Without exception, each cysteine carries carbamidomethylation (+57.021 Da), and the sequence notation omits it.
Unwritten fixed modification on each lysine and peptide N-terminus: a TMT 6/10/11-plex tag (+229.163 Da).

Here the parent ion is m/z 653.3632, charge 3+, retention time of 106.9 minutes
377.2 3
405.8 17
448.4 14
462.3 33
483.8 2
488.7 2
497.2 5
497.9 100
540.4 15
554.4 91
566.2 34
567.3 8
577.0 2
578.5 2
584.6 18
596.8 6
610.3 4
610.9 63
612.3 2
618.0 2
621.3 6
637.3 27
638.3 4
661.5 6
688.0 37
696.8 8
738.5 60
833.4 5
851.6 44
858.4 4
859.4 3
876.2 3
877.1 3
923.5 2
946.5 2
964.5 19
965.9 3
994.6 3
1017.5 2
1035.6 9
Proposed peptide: VTHGEGLAILTAPYMR 99%
PTMs: only the fixed ones
Elemental formula: C85[13C]4H145N22[15N]O24S
Calculated mass: 1957.0658 Da
Matched intensity: 77%
Cleavages seen: 7 of 15
Organism: Paratrimastix pyriformis
Stretches of unproven order: V1-G6, P13-R16
Annotated peaks: 405.8 = b6^2 | 462.3 = b7^2 | 497.9 = b8^2 | 554.4 = b9^2 | 566.2 = y4 | 610.9 = b10^2 | 637.3 = y5 | 638.3 = y5 13C | 661.5 = b11^2 | 738.5 = y6 | 833.4 = y7-H2O | 851.6 = y7 | 923.5 = b7 | 946.5 = y8-H2O | 964.5 = y8 | 994.6 = b8 | 1035.6 = y9

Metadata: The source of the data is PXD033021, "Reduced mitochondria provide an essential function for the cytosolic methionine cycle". This one is from Paratrimastix pyriformis. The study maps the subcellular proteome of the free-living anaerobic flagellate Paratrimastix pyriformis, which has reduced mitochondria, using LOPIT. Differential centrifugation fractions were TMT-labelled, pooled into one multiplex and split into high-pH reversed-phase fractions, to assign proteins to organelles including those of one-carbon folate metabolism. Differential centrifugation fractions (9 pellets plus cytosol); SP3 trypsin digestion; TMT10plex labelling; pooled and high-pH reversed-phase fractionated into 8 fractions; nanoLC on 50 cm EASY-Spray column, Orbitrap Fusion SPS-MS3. Proteins were proteolysed with trypsin. For these measurements the instrument was Orbitrap Fusion and fragmentation was done by CID. Fragment m/z values are accurate only to about 0.5.